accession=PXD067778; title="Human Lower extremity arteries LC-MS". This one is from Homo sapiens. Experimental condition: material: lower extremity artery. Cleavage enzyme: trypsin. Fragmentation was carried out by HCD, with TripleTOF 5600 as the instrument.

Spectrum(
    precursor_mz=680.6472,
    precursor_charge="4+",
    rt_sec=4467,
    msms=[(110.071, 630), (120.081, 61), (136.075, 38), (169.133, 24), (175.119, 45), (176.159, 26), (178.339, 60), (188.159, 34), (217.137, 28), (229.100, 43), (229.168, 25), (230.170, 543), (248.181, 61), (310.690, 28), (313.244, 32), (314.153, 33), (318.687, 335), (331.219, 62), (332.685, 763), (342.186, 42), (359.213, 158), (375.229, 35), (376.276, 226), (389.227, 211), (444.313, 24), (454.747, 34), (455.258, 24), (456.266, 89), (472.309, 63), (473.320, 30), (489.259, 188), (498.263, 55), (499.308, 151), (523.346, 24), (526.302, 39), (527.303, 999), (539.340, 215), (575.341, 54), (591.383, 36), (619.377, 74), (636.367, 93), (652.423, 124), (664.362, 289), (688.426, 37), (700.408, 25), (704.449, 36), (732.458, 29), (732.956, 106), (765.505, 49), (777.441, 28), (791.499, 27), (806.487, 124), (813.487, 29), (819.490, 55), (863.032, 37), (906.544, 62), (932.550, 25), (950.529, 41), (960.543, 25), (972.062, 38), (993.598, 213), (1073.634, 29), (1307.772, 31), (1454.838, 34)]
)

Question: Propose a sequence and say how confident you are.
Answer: (tmt)-EPAHLMSLFGGK(tmt)PMIIYK(tmt), 99%

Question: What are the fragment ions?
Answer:
* 110.071 = imm(H)
* 120.081 = imm(F)
* 136.075 = imm(Y)
* 229.100 = internal PM
* 230.170 = tag ion
* 331.219 = a1+
* 332.685 = b4++
* 342.186 = internal PMI
* 359.213 = b1+
* 376.276 = y1+
* 389.227 = b5++
* 454.747 = b6++
* 456.266 = b2+
* 472.309 = internal GGK(tmt)
* 489.259 = b7-H2O++
* 498.263 = b7++
* 499.308 = a3+
* 527.303 = b3+
* 539.340 = y2+
* 619.377 = internal FGGK(tmt)
* 636.367 = a4+
* 652.423 = y3+
* 664.362 = b4+
* 704.449 = y8++
* 732.956 = y9++
* 765.505 = y4+
* 777.441 = b5+
* 806.487 = y10++
* 863.032 = y11++
* 906.544 = y12++
* 972.062 = y13++
* 993.598 = y6+

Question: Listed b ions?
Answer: b1, b2, b3, b4, b5, b6 and b7.